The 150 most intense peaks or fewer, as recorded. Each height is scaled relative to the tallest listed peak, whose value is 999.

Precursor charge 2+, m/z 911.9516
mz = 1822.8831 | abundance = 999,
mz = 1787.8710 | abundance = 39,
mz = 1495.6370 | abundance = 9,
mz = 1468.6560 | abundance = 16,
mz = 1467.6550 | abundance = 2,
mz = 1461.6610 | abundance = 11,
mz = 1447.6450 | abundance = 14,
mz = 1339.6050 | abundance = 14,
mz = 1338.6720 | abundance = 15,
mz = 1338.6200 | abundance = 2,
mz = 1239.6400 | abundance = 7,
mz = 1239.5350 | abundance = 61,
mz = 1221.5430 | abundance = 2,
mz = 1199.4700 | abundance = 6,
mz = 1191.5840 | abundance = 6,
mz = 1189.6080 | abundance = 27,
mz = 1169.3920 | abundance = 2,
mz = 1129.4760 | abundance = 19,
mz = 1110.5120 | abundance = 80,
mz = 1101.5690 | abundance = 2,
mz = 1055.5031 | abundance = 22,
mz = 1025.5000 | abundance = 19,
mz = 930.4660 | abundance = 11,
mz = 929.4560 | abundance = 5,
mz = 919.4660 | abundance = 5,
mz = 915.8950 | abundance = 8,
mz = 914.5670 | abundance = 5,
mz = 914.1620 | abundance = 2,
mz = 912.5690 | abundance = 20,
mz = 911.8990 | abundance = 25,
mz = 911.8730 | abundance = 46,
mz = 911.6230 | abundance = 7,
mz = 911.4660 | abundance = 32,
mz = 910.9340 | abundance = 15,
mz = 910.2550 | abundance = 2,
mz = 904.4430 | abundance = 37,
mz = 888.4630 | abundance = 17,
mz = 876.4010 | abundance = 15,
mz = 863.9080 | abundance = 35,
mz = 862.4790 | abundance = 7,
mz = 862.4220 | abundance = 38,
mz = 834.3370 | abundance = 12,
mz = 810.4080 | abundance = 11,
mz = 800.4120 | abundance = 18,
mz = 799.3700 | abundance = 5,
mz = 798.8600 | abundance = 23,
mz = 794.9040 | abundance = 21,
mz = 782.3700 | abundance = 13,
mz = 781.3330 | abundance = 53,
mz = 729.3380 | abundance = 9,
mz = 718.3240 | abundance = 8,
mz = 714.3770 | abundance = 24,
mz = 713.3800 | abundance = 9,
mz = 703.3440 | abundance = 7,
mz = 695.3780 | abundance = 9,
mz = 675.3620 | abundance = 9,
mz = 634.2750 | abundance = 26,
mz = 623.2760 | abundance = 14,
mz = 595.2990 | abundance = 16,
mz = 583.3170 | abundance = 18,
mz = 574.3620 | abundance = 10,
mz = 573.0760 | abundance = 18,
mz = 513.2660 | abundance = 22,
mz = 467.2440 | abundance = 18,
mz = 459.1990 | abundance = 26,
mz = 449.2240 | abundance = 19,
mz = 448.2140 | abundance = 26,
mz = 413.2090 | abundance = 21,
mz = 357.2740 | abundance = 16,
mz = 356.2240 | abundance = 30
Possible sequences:
* VKQEVESELFGEDASR, secure, 99%
Formula: C77H123N21O30; Calculated monoisotopic mass: 1821.8745 Da; Mass error: +7.8 ppm; Backbone bonds with an ion: 10 of 15; Order taken from the database: K2-Q3, G11-E12, D13-R16
Annotation: y4+ = 448.2140, y6+ = 634.2750, y7+ = 781.3330, y10+ = 1110.5120, y11+ = 1239.5350, y12+ = 1338.6200, y13+ = 1467.6550, y15++ = 862.4220, b3+ = 356.2240, b6+ = 713.3800, b7+ = 800.4120, b8+ = 929.4560, b10+ = 1189.6080, b10++ = 595.2990, y8-H2O+ = 876.4010, y11-H2O+ = 1221.5430, b6-H2O+ = 695.3780, b9-NH3+ = 1025.5000, b9-NH3++ = 513.2660, precursor+ = 1822.8831

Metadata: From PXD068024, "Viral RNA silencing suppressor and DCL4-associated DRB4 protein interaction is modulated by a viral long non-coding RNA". This sample is of Nicotiana benthamiana origin. The sample: material: leaf; treatment: TurboID-EYFP-p14 (bait); extract: streptavidin enrichment of biotinylated proteins; dose: 200 µM biotin; time: 40 h post-infiltration plus 6 h biotin; method: timsTOF Pro 2, DDA. Protease for the digest: trypsin.